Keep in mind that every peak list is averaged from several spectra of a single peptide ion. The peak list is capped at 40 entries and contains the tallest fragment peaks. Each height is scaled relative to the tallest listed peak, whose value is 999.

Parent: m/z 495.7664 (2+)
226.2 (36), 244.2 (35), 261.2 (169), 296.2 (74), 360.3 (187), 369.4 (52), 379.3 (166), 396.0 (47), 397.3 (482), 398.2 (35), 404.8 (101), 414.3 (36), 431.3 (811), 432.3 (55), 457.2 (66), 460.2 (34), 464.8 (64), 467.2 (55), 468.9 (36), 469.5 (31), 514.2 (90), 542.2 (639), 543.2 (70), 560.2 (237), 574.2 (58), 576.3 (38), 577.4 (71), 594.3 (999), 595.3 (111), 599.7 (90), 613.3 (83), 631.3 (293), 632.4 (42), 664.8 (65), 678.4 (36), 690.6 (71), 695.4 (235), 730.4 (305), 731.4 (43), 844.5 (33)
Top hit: Q[Gln->pyro-Glu]ALTYAVNK 99%
Elemental formula: C45H71N11O14 | Monoisotopic mass: 989.5182 Da | Share of listed intensity explained: 86% | Cleavages seen: 7 of 8 | Organism: Escherichia coli | Order not shown by the fragments: Q1-A2
Assignments: 244.2 -> y2-NH3 | 261.2 -> y2 | 296.2 -> b3 | 360.3 -> y3 | 379.3 -> b4-H2O | 397.3 -> b4 | 398.2 -> b4 13C | 404.8 -> y7 2+ | 414.3 -> y4-NH3 | 431.3 -> y4 | 432.3 -> y4 13C | 542.2 -> b5-H2O | 560.2 -> b5 | 576.3 -> y5-H2O | 577.4 -> y5-NH3 | 594.3 -> y5 | 595.3 -> y5 13C | 613.3 -> b6-H2O | 631.3 -> b6 | 632.4 -> b6 13C | 678.4 -> y6-NH3 | 695.4 -> y6 | 730.4 -> b7 | 731.4 -> b7 13C | 844.5 -> b8

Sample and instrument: Source organism: Escherichia coli. Fragmentation method: CID. Fragment masses are of low resolution, good to about 0.5 m/z.